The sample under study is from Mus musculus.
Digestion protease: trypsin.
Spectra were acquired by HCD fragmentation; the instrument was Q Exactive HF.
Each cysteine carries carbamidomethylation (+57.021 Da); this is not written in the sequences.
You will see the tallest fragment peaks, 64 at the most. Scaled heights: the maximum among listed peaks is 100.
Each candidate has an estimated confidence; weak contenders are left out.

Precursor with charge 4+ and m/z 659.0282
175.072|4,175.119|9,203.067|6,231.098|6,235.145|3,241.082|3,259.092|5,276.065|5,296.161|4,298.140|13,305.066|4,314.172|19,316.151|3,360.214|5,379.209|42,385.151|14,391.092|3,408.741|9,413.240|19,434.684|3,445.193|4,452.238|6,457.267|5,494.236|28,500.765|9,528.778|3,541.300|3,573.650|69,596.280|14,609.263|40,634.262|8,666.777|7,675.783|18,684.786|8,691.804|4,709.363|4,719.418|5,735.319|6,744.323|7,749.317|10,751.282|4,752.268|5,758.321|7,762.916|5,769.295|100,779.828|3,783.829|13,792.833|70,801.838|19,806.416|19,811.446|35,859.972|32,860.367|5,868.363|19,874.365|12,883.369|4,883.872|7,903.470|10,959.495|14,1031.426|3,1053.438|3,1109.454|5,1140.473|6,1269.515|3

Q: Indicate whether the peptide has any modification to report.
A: Modifications to report: none.

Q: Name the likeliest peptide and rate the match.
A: DSIESSSHEHGTTFSYVCDDGFR (0.99)

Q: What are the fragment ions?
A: 175.072 = a2, 175.119 = y1, 203.067 = b2, 276.065 = internal-CD, 298.140 = b3-H2O, 316.151 = b3, 379.209 = y3, 385.151 = y6++, 391.092 = internal-CDD, 434.684 = y7++, 445.193 = b4, 494.236 = y4, 609.263 = y5, 634.262 = b12++, 675.783 = b13-H2O++, 684.786 = b13++, 749.317 = b14-H2O++, 751.282 = y6-H2O, 752.268 = y6-NH3, 758.321 = b14++, 769.295 = y6, 792.833 = b15-H2O++, 801.838 = b15++, 868.363 = y7, 874.365 = b16-H2O++, 883.369 = b16++, 883.872 = b16++ 13C, 1031.426 = y8, 1109.454 = b10
Another precursor seems to contribute: EEPPSLRPAPPPISGGGYR/3 at m/z 659.68, with 259.092 = b2, 596.280 = y6, 709.363 = y7, 806.416 = y8, 903.470 = y9